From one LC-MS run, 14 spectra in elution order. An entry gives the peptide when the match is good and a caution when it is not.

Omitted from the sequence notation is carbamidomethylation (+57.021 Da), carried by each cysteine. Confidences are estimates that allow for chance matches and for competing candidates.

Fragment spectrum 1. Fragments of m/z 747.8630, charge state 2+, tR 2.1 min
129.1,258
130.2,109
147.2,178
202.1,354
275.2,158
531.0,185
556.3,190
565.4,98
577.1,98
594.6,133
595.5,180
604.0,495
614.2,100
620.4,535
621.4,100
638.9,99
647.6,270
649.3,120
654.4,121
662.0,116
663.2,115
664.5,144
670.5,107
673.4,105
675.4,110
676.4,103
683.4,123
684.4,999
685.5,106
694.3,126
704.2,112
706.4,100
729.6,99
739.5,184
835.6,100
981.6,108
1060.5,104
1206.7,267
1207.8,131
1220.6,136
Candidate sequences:
1. SNSPQEERYEKK - very high, 99%
Chemical formula: C62H99N19O24; Stretches of unproven order: S1-N2, P4-Q5, E6-E10
Peaks accounted for: {"129.1": "y1-H2O", "147.2": "y1", "202.1": "b2", "275.2": "y2", "604.0": "y9++", "647.6": "y10++", "706.4": "y5-NH3", "981.6": "y7", "1206.7": "y9", "1207.8": "y9 isotope", "1220.6": "b10"}

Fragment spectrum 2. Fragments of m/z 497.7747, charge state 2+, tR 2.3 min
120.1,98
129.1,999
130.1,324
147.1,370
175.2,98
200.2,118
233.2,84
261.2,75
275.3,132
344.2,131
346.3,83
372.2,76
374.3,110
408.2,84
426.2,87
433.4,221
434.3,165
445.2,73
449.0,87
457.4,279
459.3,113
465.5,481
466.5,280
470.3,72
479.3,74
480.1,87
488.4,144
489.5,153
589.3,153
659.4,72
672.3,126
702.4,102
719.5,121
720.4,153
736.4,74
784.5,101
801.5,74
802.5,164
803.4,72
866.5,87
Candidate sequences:
1. KM[+15.9949]MEIAKK - very high, 98%
Chemical formula: C42H79N11O12S2; Stretches of unproven order: M3-E4
Peaks accounted for: {"129.1": "y1-H2O", "147.1": "y1", "275.3": "y2", "346.3": "y3", "459.3": "y4", "702.4": "y6-NH3 or b6-H2O", "719.5": "y6", "720.4": "b6", "866.5": "y7"}

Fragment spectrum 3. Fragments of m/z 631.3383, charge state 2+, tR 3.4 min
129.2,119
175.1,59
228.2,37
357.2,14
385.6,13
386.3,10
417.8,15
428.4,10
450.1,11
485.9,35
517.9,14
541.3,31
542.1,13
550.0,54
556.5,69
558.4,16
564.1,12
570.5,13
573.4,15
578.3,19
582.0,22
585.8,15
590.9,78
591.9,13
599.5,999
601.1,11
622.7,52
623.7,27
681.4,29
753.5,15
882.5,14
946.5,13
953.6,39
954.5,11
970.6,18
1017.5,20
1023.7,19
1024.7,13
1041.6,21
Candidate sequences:
1. VKAEM[+15.9949]ENLRR - high, 90%
Chemical formula: C51H92N18O17S; Stretches of unproven order: A3-R9
Peaks accounted for: {"175.1": "y1", "228.2": "b2", "541.3": "y4-NH3", "582.0": "y9++", "1017.5": "y8-NH3"}

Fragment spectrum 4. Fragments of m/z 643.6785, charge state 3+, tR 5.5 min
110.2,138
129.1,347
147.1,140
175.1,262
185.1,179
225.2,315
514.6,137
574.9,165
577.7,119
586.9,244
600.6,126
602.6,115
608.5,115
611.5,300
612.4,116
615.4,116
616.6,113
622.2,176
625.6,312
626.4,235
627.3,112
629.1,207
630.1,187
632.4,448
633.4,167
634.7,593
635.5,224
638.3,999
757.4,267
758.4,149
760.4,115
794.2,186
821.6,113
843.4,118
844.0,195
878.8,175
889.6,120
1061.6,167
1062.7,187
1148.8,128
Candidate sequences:
1. NMRDLKGPQFLHIMTK - moderate, 75%
Peaks accounted for: {"129.1": "y1-H2O", "147.1": "y1", "629.1": "y5", "889.6": "y7"}

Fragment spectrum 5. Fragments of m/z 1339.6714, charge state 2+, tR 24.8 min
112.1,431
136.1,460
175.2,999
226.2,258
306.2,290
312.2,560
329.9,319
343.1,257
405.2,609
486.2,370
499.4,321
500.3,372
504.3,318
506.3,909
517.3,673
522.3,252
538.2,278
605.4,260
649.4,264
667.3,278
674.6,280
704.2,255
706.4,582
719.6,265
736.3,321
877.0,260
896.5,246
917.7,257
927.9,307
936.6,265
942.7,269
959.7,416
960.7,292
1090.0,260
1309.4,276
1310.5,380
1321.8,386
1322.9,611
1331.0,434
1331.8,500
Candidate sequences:
1. KLEEHGMTQLGENHDITLDVSRR - high, 90%
Chemical formula: C111H184N36O39S; Stretches of unproven order: K1-E4, H5-M7, Q9-D15, I16-D19, V20-R22
Peaks accounted for: {"175.2": "y1", "343.1": "a3", "500.3": "b4", "517.3": "y4", "877.0": "y15++", "927.9": "y16++", "942.7": "y8-NH3", "959.7": "y8", "960.7": "y8 isotope", "1090.0": "y19++", "1331.0": "p-H2O++"}

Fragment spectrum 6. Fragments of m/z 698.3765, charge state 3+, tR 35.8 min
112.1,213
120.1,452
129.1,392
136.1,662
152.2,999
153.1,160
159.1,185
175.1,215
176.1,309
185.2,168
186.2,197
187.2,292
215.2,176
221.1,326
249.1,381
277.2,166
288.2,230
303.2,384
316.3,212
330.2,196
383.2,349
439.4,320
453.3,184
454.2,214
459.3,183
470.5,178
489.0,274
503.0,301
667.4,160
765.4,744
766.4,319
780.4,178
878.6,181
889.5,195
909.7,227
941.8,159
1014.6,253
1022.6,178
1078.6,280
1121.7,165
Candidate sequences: no reliable match

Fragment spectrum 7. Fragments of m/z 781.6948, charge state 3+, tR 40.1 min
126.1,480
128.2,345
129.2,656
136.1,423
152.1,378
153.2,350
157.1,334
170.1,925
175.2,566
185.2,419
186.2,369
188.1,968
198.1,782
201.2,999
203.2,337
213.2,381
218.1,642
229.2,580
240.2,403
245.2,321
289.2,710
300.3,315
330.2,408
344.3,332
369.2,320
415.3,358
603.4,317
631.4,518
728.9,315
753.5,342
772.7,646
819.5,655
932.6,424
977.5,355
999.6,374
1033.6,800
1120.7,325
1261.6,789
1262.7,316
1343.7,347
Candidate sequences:
1. GCAIDIGTVIDNDNCTSKFSR - high, 90%
Chemical formula: C95H155N29O36S2; Stretches of unproven order: G1-C2, I4-V9, D11-D13, N14-S20
Peaks accounted for: {"157.1": "y1-H2O", "175.2": "y1", "218.1": "b2", "289.2": "b3", "728.9": "y12++", "999.6": "y8", "1343.7": "y11"}

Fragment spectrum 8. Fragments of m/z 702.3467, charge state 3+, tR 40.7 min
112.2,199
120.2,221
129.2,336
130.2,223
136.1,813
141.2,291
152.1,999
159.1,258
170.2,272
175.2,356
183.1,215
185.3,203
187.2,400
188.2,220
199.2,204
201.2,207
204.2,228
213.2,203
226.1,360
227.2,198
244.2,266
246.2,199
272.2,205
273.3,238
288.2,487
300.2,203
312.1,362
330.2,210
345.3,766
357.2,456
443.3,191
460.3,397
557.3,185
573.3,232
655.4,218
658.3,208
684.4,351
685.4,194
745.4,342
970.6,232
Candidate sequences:
1. WLGDAFDNGISAEQLIEAR - low, 40%
Peaks accounted for: {"120.2": "imm. F", "159.1": "imm. W", "175.2": "y1", "246.2": "y2", "272.2": "a2 or b5++", "300.2": "b2", "357.2": "b3"}

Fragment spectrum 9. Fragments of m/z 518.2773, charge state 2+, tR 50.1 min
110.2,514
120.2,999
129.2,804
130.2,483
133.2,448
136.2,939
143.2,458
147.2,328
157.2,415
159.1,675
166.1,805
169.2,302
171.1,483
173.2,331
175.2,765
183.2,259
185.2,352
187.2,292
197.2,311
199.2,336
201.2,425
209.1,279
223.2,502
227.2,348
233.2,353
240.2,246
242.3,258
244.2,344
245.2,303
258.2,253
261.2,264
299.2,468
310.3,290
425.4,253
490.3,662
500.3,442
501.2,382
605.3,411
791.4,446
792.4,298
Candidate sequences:
1. KIEYTPER - low, 45%
Peaks accounted for: {"136.2": "imm. Y", "157.2": "y1-H2O", "175.2": "y1", "242.3": "b2"}

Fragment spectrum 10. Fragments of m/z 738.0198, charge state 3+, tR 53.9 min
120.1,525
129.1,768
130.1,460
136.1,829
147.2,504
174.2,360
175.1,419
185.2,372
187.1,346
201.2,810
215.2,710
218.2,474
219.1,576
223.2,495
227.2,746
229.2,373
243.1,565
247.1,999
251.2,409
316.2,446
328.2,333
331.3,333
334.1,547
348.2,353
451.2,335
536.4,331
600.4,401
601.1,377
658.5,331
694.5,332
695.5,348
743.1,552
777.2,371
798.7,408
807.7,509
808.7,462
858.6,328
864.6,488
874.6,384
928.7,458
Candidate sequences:
1. MDSYVDLLQSHGGSM[+15.9949]IMLAK - low, 60%
2. MDSYVDLLQSHGGSMIM[+15.9949]LAK - very low, 25%
Peaks accounted for for the first candidate: {"129.1": "y1-H2O", "136.1": "imm. Y", "147.2": "y1", "218.2": "y2", "219.1": "a2", "247.1": "b2", "331.3": "y3", "334.1": "b3", "858.6": "y16++"}

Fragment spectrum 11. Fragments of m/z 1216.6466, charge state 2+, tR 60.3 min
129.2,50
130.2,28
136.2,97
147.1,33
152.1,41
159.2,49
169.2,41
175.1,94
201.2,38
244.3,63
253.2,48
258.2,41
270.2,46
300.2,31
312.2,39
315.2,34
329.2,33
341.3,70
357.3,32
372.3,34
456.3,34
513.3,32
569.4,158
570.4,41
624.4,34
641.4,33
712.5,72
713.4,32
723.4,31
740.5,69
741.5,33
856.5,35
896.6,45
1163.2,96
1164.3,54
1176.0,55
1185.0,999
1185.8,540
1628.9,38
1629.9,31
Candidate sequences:
1. LRGWQVPAFTLGGEATDIVVM[+15.9949]R - high, 90%
Chemical formula: C109H174N30O31S; Stretches of unproven order: L1-R2, G3-W4, P7-M21
Peaks accounted for: {"159.2": "imm. W", "175.1": "y1", "253.2": "b2-NH3", "270.2": "b2", "513.3": "b4", "624.4": "b5-NH3", "641.4": "b5", "712.5": "a6", "723.4": "b6-NH3", "740.5": "b6", "741.5": "b6 isotope", "896.6": "y17++"}

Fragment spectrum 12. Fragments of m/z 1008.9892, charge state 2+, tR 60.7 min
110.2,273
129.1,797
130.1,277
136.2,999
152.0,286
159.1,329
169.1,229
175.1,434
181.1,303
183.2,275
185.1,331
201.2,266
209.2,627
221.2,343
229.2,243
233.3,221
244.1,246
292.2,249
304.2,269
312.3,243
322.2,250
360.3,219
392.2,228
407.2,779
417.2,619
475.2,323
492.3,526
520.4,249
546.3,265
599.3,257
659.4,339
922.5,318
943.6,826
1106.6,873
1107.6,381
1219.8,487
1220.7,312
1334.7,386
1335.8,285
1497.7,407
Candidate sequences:
1. YGADIYDIYGQVIEGQGR - very high, 99%
Chemical formula: C90H133N23O30; Stretches of unproven order: Y1-G2, G10-V12, Q16-G17
Peaks accounted for: {"175.1": "y1", "221.2": "b2", "292.2": "b3", "360.3": "y3", "407.2": "b4", "417.2": "y4", "492.3": "a5", "520.4": "b5", "546.3": "y5", "659.4": "y6", "943.6": "y9", "1106.6": "y10", "1107.6": "y10 isotope", "1219.8": "y11", "1220.7": "y11 isotope", "1334.7": "y12", "1335.8": "y12 isotope", "1497.7": "y13"}

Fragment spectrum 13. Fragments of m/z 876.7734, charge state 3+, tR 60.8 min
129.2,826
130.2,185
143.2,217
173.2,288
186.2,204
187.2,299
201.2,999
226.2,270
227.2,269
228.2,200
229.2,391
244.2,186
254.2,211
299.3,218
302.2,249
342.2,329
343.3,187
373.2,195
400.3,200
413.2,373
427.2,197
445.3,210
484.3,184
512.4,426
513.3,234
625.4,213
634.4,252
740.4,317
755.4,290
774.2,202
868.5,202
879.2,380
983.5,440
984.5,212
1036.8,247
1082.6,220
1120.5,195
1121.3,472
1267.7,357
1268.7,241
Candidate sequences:
1. DLDTIANEPLHYDWEALRESIK - high, 90%
Chemical formula: C117H178N30O39; Stretches of unproven order: D1-L2, D3-T4, I5-E8, P9-L10, H11-A16, L17-K22
Peaks accounted for: {"129.2": "y1-H2O", "201.2": "a2", "229.2": "b2", "373.2": "y6++", "427.2": "b4-H2O", "445.3": "b4", "740.4": "b13-H2O++", "774.2": "y12++", "879.2": "y14++", "1082.6": "b10"}

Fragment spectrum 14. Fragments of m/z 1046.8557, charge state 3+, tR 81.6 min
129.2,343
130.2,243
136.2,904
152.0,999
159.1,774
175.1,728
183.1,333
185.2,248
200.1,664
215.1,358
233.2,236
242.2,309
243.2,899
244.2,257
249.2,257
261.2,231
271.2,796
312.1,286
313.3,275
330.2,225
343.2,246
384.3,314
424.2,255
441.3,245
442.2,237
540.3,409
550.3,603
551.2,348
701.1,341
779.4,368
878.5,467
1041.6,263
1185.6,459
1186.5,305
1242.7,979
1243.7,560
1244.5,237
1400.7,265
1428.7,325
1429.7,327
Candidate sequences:
1. AQALGVSINDINTTLGAAWGGSYVNDFIDR - high, 90%
Chemical formula: C138H212N38O46; Stretches of unproven order: A1-Q2, S7-A18, G21-S22, N25-D26, F27-D29
Peaks accounted for: {"136.2": "imm. Y", "159.1": "imm. W", "175.1": "y1", "183.1": "b2-NH3", "200.1": "b2", "243.2": "a3", "271.2": "b3", "384.3": "b4", "424.2": "b5-NH3", "441.3": "b5", "540.3": "b6", "550.3": "y4", "779.4": "y6", "878.5": "y7", "1041.6": "y8", "1185.6": "y10", "1186.5": "y10 isotope", "1242.7": "y11", "1243.7": "y11 isotope", "1428.7": "y12", "1429.7": "y12 isotope"}

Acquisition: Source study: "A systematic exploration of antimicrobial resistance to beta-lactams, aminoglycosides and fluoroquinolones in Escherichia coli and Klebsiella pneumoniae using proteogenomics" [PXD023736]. Organism of origin: Escherichia coli. Experimental condition: material: cell pellet; medium: Mueller-Hinton II broth; time: overnight culture. The digest was prepared with trypsin. Measured on Orbitrap Fusion Lumos (HCD). MS2 resolution: low (0.5 m/z tolerance).